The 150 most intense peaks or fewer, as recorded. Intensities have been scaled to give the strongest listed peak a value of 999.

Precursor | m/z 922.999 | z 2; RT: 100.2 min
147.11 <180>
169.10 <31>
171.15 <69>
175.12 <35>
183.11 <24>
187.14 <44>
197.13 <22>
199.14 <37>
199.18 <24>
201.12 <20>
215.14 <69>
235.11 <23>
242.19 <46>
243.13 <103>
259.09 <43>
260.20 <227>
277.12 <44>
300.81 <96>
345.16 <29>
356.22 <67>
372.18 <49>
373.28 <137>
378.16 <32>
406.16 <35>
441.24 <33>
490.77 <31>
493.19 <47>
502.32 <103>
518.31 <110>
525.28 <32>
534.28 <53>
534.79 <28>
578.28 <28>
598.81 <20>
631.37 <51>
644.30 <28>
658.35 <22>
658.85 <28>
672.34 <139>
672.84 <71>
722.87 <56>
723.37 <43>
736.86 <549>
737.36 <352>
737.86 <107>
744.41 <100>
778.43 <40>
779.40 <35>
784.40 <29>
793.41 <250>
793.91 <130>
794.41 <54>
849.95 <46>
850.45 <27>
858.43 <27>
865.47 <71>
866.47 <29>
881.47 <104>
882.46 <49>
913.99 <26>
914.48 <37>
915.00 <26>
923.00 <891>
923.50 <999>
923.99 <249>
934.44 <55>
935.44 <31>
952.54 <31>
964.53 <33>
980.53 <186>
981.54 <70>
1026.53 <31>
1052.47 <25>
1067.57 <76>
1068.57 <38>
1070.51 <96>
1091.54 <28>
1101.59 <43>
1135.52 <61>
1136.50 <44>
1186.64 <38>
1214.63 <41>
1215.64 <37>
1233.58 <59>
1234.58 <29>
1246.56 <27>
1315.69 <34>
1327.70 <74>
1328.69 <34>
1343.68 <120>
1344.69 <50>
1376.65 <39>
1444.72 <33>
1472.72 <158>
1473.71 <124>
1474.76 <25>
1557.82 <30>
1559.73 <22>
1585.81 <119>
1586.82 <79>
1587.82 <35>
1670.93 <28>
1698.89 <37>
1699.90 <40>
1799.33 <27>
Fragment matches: 147.11 [y1], 260.20 [y2], 373.28 [y3], 502.32 [y4], 631.37 [y5], 778.43 [y6], 865.47 [y7], 964.53 [y8], 1101.59 [y9], 1327.70 [y11], 199.14 [b2], 518.31 [b4], 744.41 [b6], 881.47 [b7], 441.24 [b7++], 980.53 [b8], 490.77 [b8++], 1067.57 [b9], 534.28 [b9++], 1214.63 [b10], 1343.68 [b11], 672.34 [b11++], 1472.72 [b12], 736.86 [b12++], 1585.81 [b13], 793.41 [b13++], 1698.89 [b14], 849.95 [b14++], 242.19 [y2-H2O], 525.28 [b9-H2O++], 598.81 [b10-H2O++], 784.40 [b13-H2O++], 171.15 [a2], 1186.64 [a10], 1315.69 [a11], 1444.72 [a12], 913.99 [precursor-H2O++], 914.48 [precursor-NH3++], 923.00 [precursor++], 215.14 [int(EL-CO)], 235.11 [int(SF)], 243.13 [int(EL)], 259.09 [int(EE)], 356.22 [int(ELL)], 372.18 [int(EEL)], 406.16 [int(FEE)], 493.19 [int(SFEE)], 534.79 [b9++ isotope], 672.84 [b11++ isotope], 737.36 [b12++ isotope], 737.86 [b12++ 2nd isotope], 793.91 [b13++ isotope], 794.41 [b13++ 2nd isotope], 850.45 [b14++ isotope], 866.47 [y7 isotope], 882.46 [b7 isotope], 923.50 [precursor++ isotope], 981.54 [b8 isotope], 1068.57 [b9 isotope], 1215.64 [b10 isotope], 1328.69 [y11 isotope], 1344.69 [b11 isotope], 1586.82 [b13 isotope], 1587.82 [b13 2nd isotope], 1699.90 [b14 isotope]
Proposed peptide: VVYRPEHVSFEELLK
Match confidence: 99%
PTMs: none; Elemental formula: C86H133N21O24; Calculated monoisotopic mass: 1843.9832 Da; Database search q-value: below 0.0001; Protein match: Mitochondrial peptide methionine sulfoxide reductase (Msra, Q923M1)

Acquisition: Sample organism: Rattus norvegicus. Sample conditions: strain: Sprague-Dawley; material: liver; treatment: none (standard diet alone); dose: 0 mg/kg body weight; medium: standard diet; time: 12 weeks. Enzymatic digestion was performed using trypsin. Instrument = Q Exactive; fragmentation = HCD.